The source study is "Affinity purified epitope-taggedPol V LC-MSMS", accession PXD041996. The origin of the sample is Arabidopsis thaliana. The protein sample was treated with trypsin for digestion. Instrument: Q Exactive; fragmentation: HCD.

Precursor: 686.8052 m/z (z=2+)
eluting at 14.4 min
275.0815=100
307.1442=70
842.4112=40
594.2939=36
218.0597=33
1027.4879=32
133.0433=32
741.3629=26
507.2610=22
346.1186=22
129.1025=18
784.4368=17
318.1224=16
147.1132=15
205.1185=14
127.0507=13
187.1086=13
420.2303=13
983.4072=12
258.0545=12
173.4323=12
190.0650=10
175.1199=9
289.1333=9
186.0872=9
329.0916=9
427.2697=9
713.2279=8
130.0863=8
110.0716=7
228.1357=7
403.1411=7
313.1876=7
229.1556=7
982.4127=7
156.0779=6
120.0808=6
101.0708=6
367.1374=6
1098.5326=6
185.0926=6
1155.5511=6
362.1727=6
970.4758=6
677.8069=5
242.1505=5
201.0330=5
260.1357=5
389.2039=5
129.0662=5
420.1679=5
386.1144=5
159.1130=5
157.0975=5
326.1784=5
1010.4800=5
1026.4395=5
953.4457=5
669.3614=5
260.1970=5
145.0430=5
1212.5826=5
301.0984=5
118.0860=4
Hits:
#1 C[Carbamidomethyl]GGAGQTFSSIC[Carbamidomethyl]K | 0.99
Formula: C55H89N17O20S2
Error: +3.4 ppm
Explained intensity: 68%
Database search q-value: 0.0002
Order not shown by the fragments: none
Peaks accounted for:
- immonium Q, 101.0708
- immonium F, 120.0808
- GA internal, 129.0662
- y1-18, 129.1025
- y1-17, 130.0863
- a1, 133.0433
- y1, 147.1132
- GQ internal, 186.0872
- a2, 190.0650
- b2, 218.0597
- b3, 275.0815
- y2-18, 289.1333
- y2, 307.1442
- a4, 318.1224
- b4, 346.1186
- b5, 403.1411
- y3, 420.2303
- y4, 507.2610
- y5, 594.2939
- precursor-18^2+, 677.8069
- y6, 741.3629
- y7, 842.4112
- y8-17, 953.4457
- y8, 970.4758
- y9, 1027.4879
- y10, 1098.5326
- y11, 1155.5511
- y12, 1212.5826